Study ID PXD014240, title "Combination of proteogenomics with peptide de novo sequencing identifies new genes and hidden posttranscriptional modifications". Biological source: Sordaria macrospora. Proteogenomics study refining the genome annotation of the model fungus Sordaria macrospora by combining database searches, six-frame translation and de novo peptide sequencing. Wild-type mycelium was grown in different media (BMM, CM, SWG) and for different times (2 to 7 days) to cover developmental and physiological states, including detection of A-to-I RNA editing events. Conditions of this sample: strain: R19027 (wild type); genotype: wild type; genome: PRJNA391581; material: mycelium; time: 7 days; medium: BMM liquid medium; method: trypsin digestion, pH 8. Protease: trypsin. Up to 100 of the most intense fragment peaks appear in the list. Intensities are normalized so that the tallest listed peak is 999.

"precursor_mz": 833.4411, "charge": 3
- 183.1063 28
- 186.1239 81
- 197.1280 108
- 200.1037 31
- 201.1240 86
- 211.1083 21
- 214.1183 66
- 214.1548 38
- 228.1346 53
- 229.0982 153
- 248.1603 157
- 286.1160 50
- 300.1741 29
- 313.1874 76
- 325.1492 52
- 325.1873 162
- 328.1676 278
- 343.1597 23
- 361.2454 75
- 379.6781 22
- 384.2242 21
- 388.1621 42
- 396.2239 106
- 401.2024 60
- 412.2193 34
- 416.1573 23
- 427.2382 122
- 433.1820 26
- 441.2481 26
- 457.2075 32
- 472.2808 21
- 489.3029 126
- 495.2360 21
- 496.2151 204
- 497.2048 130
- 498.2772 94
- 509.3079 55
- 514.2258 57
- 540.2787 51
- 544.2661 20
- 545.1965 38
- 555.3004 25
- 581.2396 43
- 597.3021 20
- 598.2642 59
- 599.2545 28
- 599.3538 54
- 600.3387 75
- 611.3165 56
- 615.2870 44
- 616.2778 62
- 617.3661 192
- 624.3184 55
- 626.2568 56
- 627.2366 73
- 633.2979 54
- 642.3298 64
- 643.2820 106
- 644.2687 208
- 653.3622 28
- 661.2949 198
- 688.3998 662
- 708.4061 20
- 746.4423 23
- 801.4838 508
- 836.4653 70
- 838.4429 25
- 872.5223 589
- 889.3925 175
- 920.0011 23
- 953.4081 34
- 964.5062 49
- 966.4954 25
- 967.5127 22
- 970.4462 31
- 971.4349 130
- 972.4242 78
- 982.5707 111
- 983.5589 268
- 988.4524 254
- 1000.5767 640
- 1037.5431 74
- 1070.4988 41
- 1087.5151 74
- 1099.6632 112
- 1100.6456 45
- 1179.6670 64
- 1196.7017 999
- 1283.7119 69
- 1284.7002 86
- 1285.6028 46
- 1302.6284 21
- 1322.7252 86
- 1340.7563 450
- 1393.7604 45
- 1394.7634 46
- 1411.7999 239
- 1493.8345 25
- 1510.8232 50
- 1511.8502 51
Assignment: EVNNGFPMVVAGSPVQAIAQQLTK [0.99]
Modifications: none | Theoretical neutral mass: 2497.2999 Da | Bonds covered: 19 of 23 | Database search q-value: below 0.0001 | Source protein: Uncharacterized protein (SMACR_00232, A0A8S9A805) | Position in protein: 310-333 | Organism: Sordaria macrospora | Precursor neutral mass: 2497.301 Da
Marked peaks: 186.12 [int VN-CO] | 197.13 [int PV] | 200.10 [int QA] | 201.12 [a2] | 211.11 [b2-H2O] | 214.12 [int VN] | 228.13 [int VQ] | 248.16 [y2] | 286.12 [int NNG] | 300.17 [y5-H2O^2] | 313.19 [int QAI] | 325.15 [b3-H2O] | 325.19 [int PVQ] | 328.17 [int PMV] | 343.16 [b3] | 361.25 [y3] | 384.22 [int QAIA] | 396.22 [int PVQA] | 412.22 [int SPVQ] | 427.24 [int PMVV] | 433.18 [int NNGF] | 441.25 [int IAQQ] | 457.21 [b4] | 472.28 [y4-NH3] | 489.30 [y4] | 496.22 [b5-H2O] | 497.20 [b5-NH3] | 498.28 [int PMVVA] | 509.31 [int PVQAI] | 514.23 [b5] | 555.30 [int PMVVAG] | 599.35 [y5-H2O] | 600.34 [y5-NH3] | 617.37 [y5] | 633.30 [a6] | 643.28 [b6-H2O] | 644.27 [b6-NH3] | 661.29 [b6] | 688.40 [y6] | 801.48 [y7] | 872.52 [y8] | 889.39 [b8] | 970.45 [b9-H2O] | 971.43 [b9-NH3] | 982.57 [y9-H2O] | 983.56 [y9-NH3] | 988.45 [b9] | 1000.58 [y9] | 1070.50 [b10-NH3] | 1087.52 [b10] | 1099.66 [y10] | 1179.67 [y11-NH3] | 1196.70 [y11] | 1283.71 [y12] | 1285.60 [b13-NH3] | 1302.63 [b13] | 1322.73 [y13-H2O] | 1340.76 [y13] | 1393.76 [y14-H2O] | 1394.76 [y14-NH3] | 1411.80 [y14] | 1493.83 [y15-NH3]